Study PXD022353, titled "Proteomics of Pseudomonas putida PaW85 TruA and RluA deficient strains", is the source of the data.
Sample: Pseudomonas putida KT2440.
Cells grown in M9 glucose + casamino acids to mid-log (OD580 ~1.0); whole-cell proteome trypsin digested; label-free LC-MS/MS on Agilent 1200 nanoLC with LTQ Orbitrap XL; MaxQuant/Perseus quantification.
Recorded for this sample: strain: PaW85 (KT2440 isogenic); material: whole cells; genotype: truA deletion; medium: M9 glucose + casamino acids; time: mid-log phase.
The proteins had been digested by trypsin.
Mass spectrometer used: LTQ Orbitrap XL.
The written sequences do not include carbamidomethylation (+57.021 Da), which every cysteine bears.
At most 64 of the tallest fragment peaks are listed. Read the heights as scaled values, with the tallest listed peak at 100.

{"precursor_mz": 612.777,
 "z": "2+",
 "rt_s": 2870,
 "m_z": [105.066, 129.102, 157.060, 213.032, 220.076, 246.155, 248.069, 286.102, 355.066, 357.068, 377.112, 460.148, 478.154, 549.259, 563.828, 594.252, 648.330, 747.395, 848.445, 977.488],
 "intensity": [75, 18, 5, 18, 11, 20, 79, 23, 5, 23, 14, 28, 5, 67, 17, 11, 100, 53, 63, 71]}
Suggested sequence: SCETVVSSEAR
Confidence: fairly high
Next best: none
Explained intensity: 72%
Bonds covered: 6 of 10
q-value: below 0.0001
Organism: Pseudomonas putida
Neutral mass: 1223.539 Da
Peak identities: 220.076 a2, 246.155 y2, 248.069 b2, 377.112 b3, 460.148 b4-H2O, 478.154 b4, 549.259 y5, 648.330 y6, 747.395 y7, 848.445 y8, 977.488 y9